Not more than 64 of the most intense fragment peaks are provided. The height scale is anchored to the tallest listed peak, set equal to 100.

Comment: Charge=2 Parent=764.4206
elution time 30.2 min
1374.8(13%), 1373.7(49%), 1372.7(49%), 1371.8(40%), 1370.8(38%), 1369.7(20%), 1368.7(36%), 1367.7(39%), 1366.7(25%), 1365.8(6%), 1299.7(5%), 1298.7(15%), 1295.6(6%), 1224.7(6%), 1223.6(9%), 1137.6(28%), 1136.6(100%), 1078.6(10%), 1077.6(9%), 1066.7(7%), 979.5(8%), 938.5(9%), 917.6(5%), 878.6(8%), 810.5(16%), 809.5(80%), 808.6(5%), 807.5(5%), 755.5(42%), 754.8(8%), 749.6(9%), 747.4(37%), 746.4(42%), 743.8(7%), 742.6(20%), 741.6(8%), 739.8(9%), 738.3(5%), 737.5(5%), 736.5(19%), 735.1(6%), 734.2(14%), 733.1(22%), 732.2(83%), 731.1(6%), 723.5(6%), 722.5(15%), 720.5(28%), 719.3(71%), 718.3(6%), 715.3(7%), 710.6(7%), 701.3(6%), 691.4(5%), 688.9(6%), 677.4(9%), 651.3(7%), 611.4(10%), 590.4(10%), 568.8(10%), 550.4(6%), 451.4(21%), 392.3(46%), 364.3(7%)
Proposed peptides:
  [TMTpro]-SPTEPTC[Carbamidomethyl]K[TMTpro] (prob. 95%)
Backbone bonds with an ion: 5 of 7 | Protein's organism: Homo sapiens | Observed mass: 1526.827 Da
Marked peaks: 364.3 a1, 392.3 b1, 451.4 y1, 568.8 y7++, 590.4 b3, 611.4 y2, 691.4 a4, 701.3 b4-H2O, 719.3 b4, 720.5 b4 13C, 755.5 parent-H2O++, 809.5 y4, 810.5 y4 13C, 917.6 b6, 938.5 y5, 1077.6 b7, 1136.6 y7, 1137.6 y7 13C

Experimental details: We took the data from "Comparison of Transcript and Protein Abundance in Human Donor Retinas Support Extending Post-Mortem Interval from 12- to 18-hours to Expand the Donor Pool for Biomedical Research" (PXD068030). The sample was obtained from Homo sapiens. Recorded for this sample: material: retina (macular punch inferior to fovea); mixed in multiplex: post-mortem interval 12 h and 18 h, 7 donors; fraction: high pH fraction 22% acetonitrile. The sample was digested using trypsin. Recorded with CID fragmentation (instrument: Orbitrap Eclipse). Fragment tolerance: 0.5 m/z.